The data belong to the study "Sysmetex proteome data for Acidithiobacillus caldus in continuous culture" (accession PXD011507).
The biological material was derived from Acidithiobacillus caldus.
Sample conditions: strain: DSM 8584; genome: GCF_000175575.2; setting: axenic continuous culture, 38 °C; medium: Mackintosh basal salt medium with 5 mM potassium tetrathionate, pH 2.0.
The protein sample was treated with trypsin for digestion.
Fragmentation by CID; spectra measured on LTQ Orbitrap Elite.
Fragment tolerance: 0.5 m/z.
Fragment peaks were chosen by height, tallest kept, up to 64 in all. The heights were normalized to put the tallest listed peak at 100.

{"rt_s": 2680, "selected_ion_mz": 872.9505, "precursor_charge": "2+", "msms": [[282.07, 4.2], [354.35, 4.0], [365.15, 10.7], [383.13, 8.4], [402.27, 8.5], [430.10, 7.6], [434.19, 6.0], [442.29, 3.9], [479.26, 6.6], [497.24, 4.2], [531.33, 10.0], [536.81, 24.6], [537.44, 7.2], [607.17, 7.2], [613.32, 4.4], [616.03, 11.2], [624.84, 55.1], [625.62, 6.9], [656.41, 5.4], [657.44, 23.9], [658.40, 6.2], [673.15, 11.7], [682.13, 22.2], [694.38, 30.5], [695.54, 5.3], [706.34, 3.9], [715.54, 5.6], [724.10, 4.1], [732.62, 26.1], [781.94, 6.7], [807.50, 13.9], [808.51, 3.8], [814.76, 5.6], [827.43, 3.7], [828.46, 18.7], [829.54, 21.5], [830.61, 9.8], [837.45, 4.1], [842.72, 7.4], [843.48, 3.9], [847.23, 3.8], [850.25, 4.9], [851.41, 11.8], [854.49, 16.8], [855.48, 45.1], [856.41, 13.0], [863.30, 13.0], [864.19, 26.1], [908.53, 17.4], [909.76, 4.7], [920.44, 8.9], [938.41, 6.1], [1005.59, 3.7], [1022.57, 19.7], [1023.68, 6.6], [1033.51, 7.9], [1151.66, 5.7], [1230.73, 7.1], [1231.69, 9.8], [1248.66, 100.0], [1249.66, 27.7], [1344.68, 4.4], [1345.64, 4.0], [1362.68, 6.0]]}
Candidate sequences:
* (-17.03)-QAVTNPENTIYEVKR | 99%
PTMs: cyclisation to pyroglutamate on the N-terminus | Elemental formula: C76H121N21O26 | Precursor mass error: +4.2 ppm | Protein match: Chaperone protein DnaK (dnaK, A0A1E7YMD0) | Protein's organism: Acidithiobacillus caldus
Peak labels: 282.07 is b(3); 365.15 is b(4)-H2O; 383.13 is b(4); 402.27 is y(3); 479.26 is b(5)-H2O; 497.24 is b(5); 531.33 is y(4); 616.03 is y(10)-H2O^2; 624.84 is y(10)^2; 682.13 is y(11)^2; 694.38 is y(5); 695.54 is y(5)+i; 706.34 is b(7)-NH3; 732.62 is y(12)^2; 781.94 is y(13)^2; 807.50 is y(6); 808.51 is y(6)+i; 837.45 is b(8); 864.19 is p-H2O^2; 908.53 is y(7); 920.44 is b(9)-H2O; 938.41 is b(9); 1005.59 is y(8)-NH3; 1022.57 is y(8); 1023.68 is y(8)+i; 1033.51 is b(10)-H2O; 1151.66 is y(9); 1230.73 is y(10)-H2O; 1231.69 is y(10)-NH3; 1248.66 is y(10); 1249.66 is y(10)+i; 1344.68 is y(11)-H2O; 1362.68 is y(11)